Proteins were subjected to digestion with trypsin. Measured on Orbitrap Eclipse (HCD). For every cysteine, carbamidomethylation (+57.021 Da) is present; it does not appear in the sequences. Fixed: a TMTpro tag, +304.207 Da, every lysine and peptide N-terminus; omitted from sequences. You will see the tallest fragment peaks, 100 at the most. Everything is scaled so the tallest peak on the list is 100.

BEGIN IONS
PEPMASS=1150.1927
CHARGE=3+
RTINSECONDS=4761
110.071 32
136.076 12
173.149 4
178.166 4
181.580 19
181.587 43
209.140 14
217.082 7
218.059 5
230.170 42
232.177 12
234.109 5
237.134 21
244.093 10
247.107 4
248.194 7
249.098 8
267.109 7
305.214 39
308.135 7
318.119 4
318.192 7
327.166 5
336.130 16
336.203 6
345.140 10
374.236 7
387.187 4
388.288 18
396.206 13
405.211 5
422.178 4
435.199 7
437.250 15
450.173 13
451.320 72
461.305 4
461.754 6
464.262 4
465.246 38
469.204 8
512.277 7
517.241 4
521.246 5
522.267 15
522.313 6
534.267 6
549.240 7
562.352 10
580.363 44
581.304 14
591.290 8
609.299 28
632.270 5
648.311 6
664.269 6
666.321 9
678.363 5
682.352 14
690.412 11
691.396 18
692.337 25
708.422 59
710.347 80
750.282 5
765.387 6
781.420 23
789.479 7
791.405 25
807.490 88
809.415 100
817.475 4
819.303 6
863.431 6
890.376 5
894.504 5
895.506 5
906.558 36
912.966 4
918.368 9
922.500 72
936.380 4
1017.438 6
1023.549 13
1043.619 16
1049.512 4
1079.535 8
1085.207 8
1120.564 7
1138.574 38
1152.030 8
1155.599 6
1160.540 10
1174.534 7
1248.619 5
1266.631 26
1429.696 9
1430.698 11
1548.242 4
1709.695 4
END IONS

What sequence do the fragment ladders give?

Precursor m/z 1150.1927 at 3+ works out to 3447.556 Da neutral mass.

From the C-terminus, the y series, with water plus one proton (19.018) as its origin:
y1 451.320: +432.302 = K(+304.21)
y2 580.363: +129.043 = E
y3 708.422: +128.059 = Q
y4 807.490: +99.068 = V
y5 906.558: +99.068 = V
y6 1043.619: +137.061 = H
MH+ minus the last y ion: 2404.94 = a gap of unknown composition

b series | from N-terminus | start H+ (1.007):
b1 465.246: +464.239 = C(+57.02) with the terminal +304.21
b2 522.267: +57.021 = G
b3 609.299: +87.032 = S
b4 710.347: +101.048 = T
b5 809.415: +99.068 = V
b6 922.500: +113.085 = L/I
b7 1023.549: +101.049 = T
b8 1138.574: +115.025 = D
b9 1266.631: +128.057 = Q
b10 1429.696: +163.065 = Y

Joining the ladders at b 1429.696 and y 1043.619: 976.26 = a gap of unknown composition

Combined: CGSTVLTDQY[976.26]HVVQEK. These steps give only the mass of each gap. L = Leu or Ile.

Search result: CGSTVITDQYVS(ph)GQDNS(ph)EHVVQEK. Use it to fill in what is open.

976.26 = VS(ph)GQDNS(ph)E (calculated 976.258)
Whole peptide: calculated 3447.555 Da, measured 3447.556.

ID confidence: probable
Alternatives: CGSTVITDQY(ph)VSGQDNS(ph)EHVVQEK - outside chance
Fragment matches for the leading candidate:
y1 +K: 451.320
y2 +E: 580.363
y3 +Q: 708.422
y4 +V: 807.490
y5 +V: 906.558
y6 +H: 1043.619
y6^2: 522.313
b1 +C: 465.246
b2 +G: 522.267
b3 +S: 609.299
b4 +T: 710.347
b5 +V: 809.415
b6 +I: 922.500
b7 +T: 1023.549
b8 +D: 1138.574
b9 +Q: 1266.631
b10 +Y: 1429.696
y2-18: 562.352
y3-18: 690.412
y3-17: 691.396
y4-18: 789.479
y9-98^2: 678.363
b3-18: 591.290
b4-18: 692.337
b5-18: 791.405
b8-18: 1120.564
b9-18: 1248.619
a1: 437.250
a3: 581.304
a4: 682.352
a5: 781.420
a6: 894.504
int HV-28: 209.140
int TD: 217.082
int HV: 237.134
int DQ: 244.093
int EH-18: 249.098
int EH: 267.109
int HVV: 336.203
int TDQ: 345.140
int HVVQ: 464.262
imm H: 110.071
imm Y: 136.076
cleaved tag: 305.214
a6 13C: 895.506
b10 13C: 1430.698